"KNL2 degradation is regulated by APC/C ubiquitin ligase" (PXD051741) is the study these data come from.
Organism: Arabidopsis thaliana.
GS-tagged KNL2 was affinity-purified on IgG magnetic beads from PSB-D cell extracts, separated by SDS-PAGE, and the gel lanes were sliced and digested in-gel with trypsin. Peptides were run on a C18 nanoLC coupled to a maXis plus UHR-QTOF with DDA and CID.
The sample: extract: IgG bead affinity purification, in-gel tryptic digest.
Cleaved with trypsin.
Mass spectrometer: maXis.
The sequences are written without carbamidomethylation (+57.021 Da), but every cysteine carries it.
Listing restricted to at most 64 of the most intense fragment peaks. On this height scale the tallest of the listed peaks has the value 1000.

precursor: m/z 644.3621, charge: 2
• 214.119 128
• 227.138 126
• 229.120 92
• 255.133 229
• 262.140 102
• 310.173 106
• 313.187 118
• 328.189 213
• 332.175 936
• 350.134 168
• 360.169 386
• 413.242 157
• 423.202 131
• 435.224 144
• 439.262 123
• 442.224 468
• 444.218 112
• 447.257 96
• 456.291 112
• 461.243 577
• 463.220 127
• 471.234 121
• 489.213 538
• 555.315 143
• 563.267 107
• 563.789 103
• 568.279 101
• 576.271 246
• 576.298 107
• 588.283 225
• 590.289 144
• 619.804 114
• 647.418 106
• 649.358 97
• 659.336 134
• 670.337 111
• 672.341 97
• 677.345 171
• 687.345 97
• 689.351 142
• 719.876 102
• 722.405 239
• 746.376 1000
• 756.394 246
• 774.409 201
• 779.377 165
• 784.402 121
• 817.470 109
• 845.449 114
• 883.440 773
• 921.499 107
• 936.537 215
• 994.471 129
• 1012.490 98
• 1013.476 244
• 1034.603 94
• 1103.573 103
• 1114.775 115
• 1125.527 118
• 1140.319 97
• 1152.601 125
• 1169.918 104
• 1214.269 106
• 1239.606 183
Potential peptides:
* [Delta:H(2)C(2)]-LDPTIYDALIK [35%]
* other [65%]
Fragment assignments: 227.138 (a2), 255.133 (b2), 435.224 (b4-H2O), 722.405 (y6), 817.470 (y7-H2O), 936.537 (y8)